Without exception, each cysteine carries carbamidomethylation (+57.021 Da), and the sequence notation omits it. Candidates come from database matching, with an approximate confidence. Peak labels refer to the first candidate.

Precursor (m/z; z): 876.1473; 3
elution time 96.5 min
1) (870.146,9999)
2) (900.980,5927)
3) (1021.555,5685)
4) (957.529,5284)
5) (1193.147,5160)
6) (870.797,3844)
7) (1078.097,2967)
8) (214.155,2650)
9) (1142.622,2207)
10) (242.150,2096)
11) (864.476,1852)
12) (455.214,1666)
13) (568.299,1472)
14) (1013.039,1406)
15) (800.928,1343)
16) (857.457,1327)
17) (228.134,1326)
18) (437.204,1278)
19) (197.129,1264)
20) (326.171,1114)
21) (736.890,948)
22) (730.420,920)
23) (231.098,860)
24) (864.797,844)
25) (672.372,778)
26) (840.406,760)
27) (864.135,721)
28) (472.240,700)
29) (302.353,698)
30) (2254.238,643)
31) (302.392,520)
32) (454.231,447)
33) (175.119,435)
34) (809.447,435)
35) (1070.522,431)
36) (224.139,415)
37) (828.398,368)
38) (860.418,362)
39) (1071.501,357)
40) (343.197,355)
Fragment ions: 175.119 y1; 214.155 a2; 224.139 b2-H2O; 231.098 int TE; 242.150 b2; 326.171 b3-NH3; 343.197 b3; 454.231 b4-H2O; 455.214 b4-NH3; 472.240 b4; 568.299 b5-NH3; 672.372 y12++; 730.420 y7; 736.890 y13++; 800.928 y14++; 809.447 b7-NH3; 857.457 y15++; 870.146 precursor-H2O+++; 900.980 y16++; 957.529 y17++; 1013.039 y18-NH3++; 1021.555 y18++; 1078.097 y19++; 1142.622 y20++; 1193.147 y21++
Candidates, best first: {"QLTELQLSLQERESQLTALQAAR": "99%"}
Theoretical neutral mass: 2625.4086 Da | Error: +4.4 ppm | Matched intensity: 79% | Cleavages seen: 12 of 22 | Protein match: Citron Rho-interacting kinase (CIT, O14578) | Neutral mass: 2625.420 Da | Residues whose order the peaks leave open: Q1-L2, R12-L16, T17-A22

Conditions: The sample under study is from Homo sapiens. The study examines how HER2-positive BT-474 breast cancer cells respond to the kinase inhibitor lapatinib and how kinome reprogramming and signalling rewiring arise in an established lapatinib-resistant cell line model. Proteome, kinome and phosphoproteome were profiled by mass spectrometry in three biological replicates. Sample details: material: cultured breast cancer cells. The peptides come from proteins digested with trypsin. Fragmentation mode: HCD.